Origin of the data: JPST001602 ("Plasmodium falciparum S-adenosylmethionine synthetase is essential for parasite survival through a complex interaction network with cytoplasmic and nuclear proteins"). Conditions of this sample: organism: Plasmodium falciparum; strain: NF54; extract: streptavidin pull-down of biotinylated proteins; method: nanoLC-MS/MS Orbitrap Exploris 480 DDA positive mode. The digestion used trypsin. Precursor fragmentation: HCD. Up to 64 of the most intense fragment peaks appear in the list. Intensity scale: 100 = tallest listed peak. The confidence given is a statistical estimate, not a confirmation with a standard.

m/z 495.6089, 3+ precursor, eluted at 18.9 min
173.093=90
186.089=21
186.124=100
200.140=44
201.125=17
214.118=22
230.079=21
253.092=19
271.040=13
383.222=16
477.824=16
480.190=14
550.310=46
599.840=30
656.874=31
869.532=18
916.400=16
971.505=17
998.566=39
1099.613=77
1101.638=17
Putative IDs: {"TANVTEENRPIIK": "90%"}
PTMs: none; Calculated monoisotopic mass: 1483.7995 Da; Mass error: +3.6 ppm; Share of listed intensity explained: 65%; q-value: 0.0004; Observed mass: 1483.805 Da
Fragment ions:
186.124 → internal NV-CO
173.093 → b2
1099.613 → y9
550.310 → y9²⁺
998.566 → y8
599.840 → y10²⁺
214.118 → internal NV
186.089 → internal AN
201.125 → internal VT